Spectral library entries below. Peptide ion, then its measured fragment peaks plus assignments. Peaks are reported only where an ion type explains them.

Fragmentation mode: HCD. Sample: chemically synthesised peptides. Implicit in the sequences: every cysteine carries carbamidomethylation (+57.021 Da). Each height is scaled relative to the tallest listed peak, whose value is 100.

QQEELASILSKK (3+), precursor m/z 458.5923
[129.10,3] <y1-18>
[147.11,2] <y1>
[173.13,3] <int(SI-28)>
[201.12,2] <int(SI)>
[216.13,3] <int(SK)>
[238.17,3] <y4^2>
[240.10,17] <b2-17>
[257.12,2] <b2>
[259.09,3] <int(EE)>
[275.21,2] <y2>
[294.71,5] <y5^2>
[329.22,2] <y6-18^2>
[338.22,15] <y6^2>
[362.24,12] <y3>
[369.14,4] <b3-17>
[373.74,15] <y7^2>
[430.28,12] <y8^2>
[452.59,100] <precursor-18^3>
[475.32,33] <y4>
[485.80,8] <y9-18^2>
[494.81,12] <y9^2>
[497.20,7] <b4-18>
[498.18,5] <b4-17>
[515.21,6] <b4>
[550.32,18] <y10-18^2>
[559.33,35] <y10^2>
[588.41,9] <y5>
[610.28,8] <b5-18>
[614.84,6] <y11-17^2>
[623.36,2] <y11^2>
[628.29,8] <b5>
[675.44,21] <y6>
[681.32,5] <b6-18>
[699.33,3] <b6>
[746.48,7] <y7>
[768.35,7] <b7-18>
[786.36,3] <b7>
[859.56,1] <y8>
[881.44,2] <b8-18>
P(correct): 99%

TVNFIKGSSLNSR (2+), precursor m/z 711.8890
[120.08,6] <imm. F>
[158.09,2] <y1-17>
[173.13,59] <a2>
[175.12,10] <y1>
[201.12,32] <b2>
[214.12,10] <int(VN)>
[234.12,37] <int(NF-28)>
[242.19,4] <int(IK)>
[245.12,2] <y2-17>
[262.12,27] <int(NF)>
[262.15,4] <y2>
[297.16,3] <b3-18>
[315.17,69] <b3>
[359.17,6] <y3-17>
[361.19,4] <int(VNF)>
[375.20,11] <int(NFI)>
[376.20,5] <y3>
[416.22,3] <y8-17^2>
[424.73,15] <y8^2>
[434.24,17] <a4>
[444.22,4] <b4-18>
[445.21,3] <b4-17>
[462.24,19] <b4>
[481.28,3] <y9^2>
[489.28,3] <y4>
[554.81,3] <y10^2>
[575.32,2] <b5>
[576.31,7] <y5>
[603.31,4] <y11-17^2>
[611.83,8] <y11^2>
[663.34,13] <y6>
[702.36,5] <y7-18>
[703.34,6] <y7-17>
[720.36,100] <y7>
[830.45,6] <b8-17>
[831.43,10] <y8-17>
[848.46,99] <y8>
[943.53,2] <y9-18>
[944.52,3] <y9-17>
[961.54,40] <y9>
[1108.61,13] <y10>
[1205.64,4] <y11-17>
[1222.65,17] <y11>
P(correct): 99%

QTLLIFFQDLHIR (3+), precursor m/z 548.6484
[101.07,13] <a1>
[110.07,6] <imm. H>
[120.08,100] <imm. F>
[175.12,19] <y1>
[199.18,27] <int(LL-28)>
[202.12,7] <a2>
[212.10,11] <b2-18>
[213.13,7] <y3^2>
[215.14,7] <int(TL)>
[227.18,27] <int(LL)>
[230.11,14] <b2>
[233.16,24] <int(IF-28)>
[261.16,14] <int(IF)>
[267.15,28] <int(FF-28)>
[269.68,8] <y4^2>
[276.13,8] <int(FQ)>
[288.20,21] <y2>
[295.14,11] <int(FF)>
[325.19,12] <b3-18>
[326.17,14] <b3-17>
[328.22,6] <int(TLL)>
[343.20,6] <b3>
[382.22,11] <y6-18^2>
[382.71,17] <y6-17^2>
[391.16,6] <int(FQD)>
[391.22,17] <y6^2>
[408.23,6] <y3-17>
[425.26,30] <y3>
[438.27,28] <b4-18>
[439.26,26] <b4-17>
[456.29,5] <b4>
[464.75,38] <y7^2>
[542.64,17] <precursor-18^3>
[542.98,24] <precursor-18^3+i>
[551.35,38] <b5-18>
[594.83,22] <y9^2>
[653.37,70] <y5>
[698.42,26] <b6-18>
[764.41,15] <y6-17>
[781.43,78] <y6>
[845.50,6] <b7-18>
[928.50,63] <y7>
[1075.57,42] <y8>
[1089.56,6] <b9-17>
[1188.64,7] <y9>
P(correct): 99%

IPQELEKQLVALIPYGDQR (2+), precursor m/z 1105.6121
[175.12,22] <y1>
[183.15,13] <a2>
[199.18,34] <int(LI-28)>
[211.14,10] <b2>
[226.12,28] <int(PQ)>
[227.17,30] <int(LI)>
[258.11,7] <int(QE)>
[258.14,7] <int(EK)>
[286.15,8] <y2-17>
[303.18,100] <y2>
[339.20,8] <b3>
[355.16,44] <int(PQE)>
[440.25,10] <a4>
[468.25,40] <b4>
[475.22,8] <y4>
[553.34,11] <a5>
[581.33,12] <b5>
[597.29,21] <int(PQELE)>
[710.38,11] <b6>
[718.31,19] <y6-17>
[725.39,9] <int(PQELEK)>
[735.34,83] <y6>
[838.47,9] <b7>
[848.43,21] <y7>
[966.53,13] <b8>
[1032.55,39] <y9>
[1131.61,31] <y10>
[1244.70,28] <y11>
[1355.74,9] <y12-17>
[1372.76,30] <y12>
[1500.86,24] <y13>
[1629.91,13] <y14>
P(correct): 99%

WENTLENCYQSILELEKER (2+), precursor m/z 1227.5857
[159.09,44] <imm. W>
[175.12,53] <y1>
[198.09,9] <int(NT-18)>
[216.10,26] <int(NT)>
[243.13,8] <int(LE)>
[288.13,13] <a2>
[304.16,37] <y2>
[311.17,12] <int(NTL-18)>
[316.13,55] <b2>
[327.13,15] <int(ENT-18)>
[329.18,9] <int(NTL)>
[345.14,14] <int(ENT)>
[413.15,10] <b3-17>
[430.17,31] <b3>
[432.26,62] <y3>
[458.23,14] <int(ENTL)>
[513.21,34] <b4-18>
[531.22,32] <b4>
[561.30,54] <y4>
[616.31,14] <a5>
[627.28,10] <b5-17>
[644.30,9] <b5>
[674.38,74] <y5>
[755.33,11] <b6-18>
[756.32,20] <b6-17>
[803.43,66] <y6>
[841.42,12] <y13^2>
[916.51,100] <y7>
[962.48,13] <y15^2>
[1013.00,13] <y16^2>
[1029.60,28] <y8>
[1070.03,29] <y17^2>
[1116.62,90] <y9>
[1140.53,10] <b18^2>
[1218.58,11] <precursor-18^2>
[1219.08,53] <precursor-17^2>
[1244.68,61] <y10>
[1407.75,59] <y11>
[1567.78,41] <y12>
[1664.80,11] <y13-17>
[1681.82,63] <y13>
[1793.83,9] <y14-17>
[1810.88,49] <y14>
P(correct): 99%